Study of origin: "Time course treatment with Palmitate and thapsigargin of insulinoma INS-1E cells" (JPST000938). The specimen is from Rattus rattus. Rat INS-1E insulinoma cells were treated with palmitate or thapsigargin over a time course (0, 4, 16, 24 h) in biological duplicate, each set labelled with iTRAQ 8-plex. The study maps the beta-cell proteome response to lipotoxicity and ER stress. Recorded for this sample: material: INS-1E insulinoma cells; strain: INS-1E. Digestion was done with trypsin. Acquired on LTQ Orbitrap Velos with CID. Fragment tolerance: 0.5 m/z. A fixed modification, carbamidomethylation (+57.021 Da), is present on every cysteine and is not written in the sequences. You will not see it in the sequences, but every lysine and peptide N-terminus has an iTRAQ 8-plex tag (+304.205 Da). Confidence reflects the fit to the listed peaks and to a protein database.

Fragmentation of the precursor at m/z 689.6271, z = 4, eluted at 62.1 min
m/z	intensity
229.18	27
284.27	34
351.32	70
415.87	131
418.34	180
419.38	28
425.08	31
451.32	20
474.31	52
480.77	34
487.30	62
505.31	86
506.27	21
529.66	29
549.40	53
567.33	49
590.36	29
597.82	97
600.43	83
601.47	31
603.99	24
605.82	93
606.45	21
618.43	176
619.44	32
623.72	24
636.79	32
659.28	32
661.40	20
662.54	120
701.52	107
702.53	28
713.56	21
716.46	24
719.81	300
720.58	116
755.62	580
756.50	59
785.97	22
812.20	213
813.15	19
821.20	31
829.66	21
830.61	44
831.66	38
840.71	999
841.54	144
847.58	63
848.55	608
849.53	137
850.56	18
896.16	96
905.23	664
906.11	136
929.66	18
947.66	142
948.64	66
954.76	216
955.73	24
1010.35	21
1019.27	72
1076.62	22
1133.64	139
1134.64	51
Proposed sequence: LSLTEVEGLADLIHAETEAQRR
Confidence: almost certain
Monoisotopic mass: 2754.4819 Da; Precursor error: -0.9 ppm; Matched intensity: 78%; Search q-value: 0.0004; Measured neutral mass: 2754.479 Da; Order not shown by the fragments: A15-R22
Explained peaks:
229.18	27	n/a
284.27	34	n/a
351.32	70	n/a
415.87	131	n/a
418.34	180	b1
419.38	28	b1 13C
425.08	31	n/a
451.32	20	n/a
474.31	52	n/a
480.77	34	y8(2+)
487.30	62	b2-H2O
505.31	86	b2
506.27	21	b2 13C
529.66	29	n/a
549.40	53	y9(2+)
567.33	49	n/a
590.36	29	a3
597.82	97	n/a
600.43	83	b3-H2O
601.47	31	b3-H2O 13C
603.99	24	n/a
605.82	93	y10(2+)
606.45	21	n/a
618.43	176	b3
619.44	32	b3 13C
623.72	24	n/a
636.79	32	n/a
659.28	32	n/a
661.40	20	n/a
662.54	120	y11(2+)
701.52	107	b4-H2O
702.53	28	b4-H2O 13C
713.56	21	n/a
716.46	24	n/a
719.81	300	y12(2+)
720.58	116	n/a
755.62	580	y13(2+)
756.50	59	n/a
785.97	22	n/a
812.20	213	y14(2+)
813.15	19	n/a
821.20	31	n/a
829.66	21	n/a
830.61	44	n/a
831.66	38	n/a
840.71	999	y15(2+)
841.54	144	n/a
847.58	63	n/a
848.55	608	b5
849.53	137	b5 13C
850.56	18	n/a
896.16	96	y16-H2O(2+)
905.23	664	y16(2+)
906.11	136	n/a
929.66	18	n/a
947.66	142	b6
948.64	66	b6 13C
954.76	216	y17(2+)
955.73	24	n/a
1010.35	21	n/a
1019.27	72	y18(2+)
1076.62	22	b7
1133.64	139	b8
1134.64	51	b8 13C